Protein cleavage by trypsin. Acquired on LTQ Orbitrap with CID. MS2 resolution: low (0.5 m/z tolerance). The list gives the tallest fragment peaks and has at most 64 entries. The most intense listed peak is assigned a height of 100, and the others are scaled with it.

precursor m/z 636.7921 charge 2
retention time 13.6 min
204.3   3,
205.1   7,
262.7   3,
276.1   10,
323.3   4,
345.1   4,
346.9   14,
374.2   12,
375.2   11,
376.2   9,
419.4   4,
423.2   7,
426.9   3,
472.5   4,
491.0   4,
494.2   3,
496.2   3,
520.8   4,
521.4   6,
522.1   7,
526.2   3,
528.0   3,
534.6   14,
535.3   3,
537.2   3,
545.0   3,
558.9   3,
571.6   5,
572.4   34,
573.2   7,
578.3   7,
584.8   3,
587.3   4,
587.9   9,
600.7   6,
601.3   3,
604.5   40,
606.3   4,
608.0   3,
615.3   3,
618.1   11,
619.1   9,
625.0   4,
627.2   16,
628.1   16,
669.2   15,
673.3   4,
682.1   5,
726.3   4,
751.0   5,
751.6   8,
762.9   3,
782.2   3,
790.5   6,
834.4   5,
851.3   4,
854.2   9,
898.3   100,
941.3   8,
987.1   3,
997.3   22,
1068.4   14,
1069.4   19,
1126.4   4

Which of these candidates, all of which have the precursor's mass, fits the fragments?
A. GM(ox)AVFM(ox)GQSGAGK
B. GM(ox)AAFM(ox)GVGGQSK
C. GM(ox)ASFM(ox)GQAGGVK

Pick A, GM(ox)AVFM(ox)GQSGAGK. Per candidate, the matched b and y ions number 20 for A, 11 for B and 9 for C.

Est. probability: 99%
Annotation:
205.1  b2
276.1  b3
494.2  a5
522.1  b5
534.6  y11^2
587.3  y7-NH3
604.5  y7
669.2  b6
726.3  b7
854.2  b8
898.3  y9
941.3  b9
997.3  y10
1068.4  y11
1069.4  b11
1126.4  b12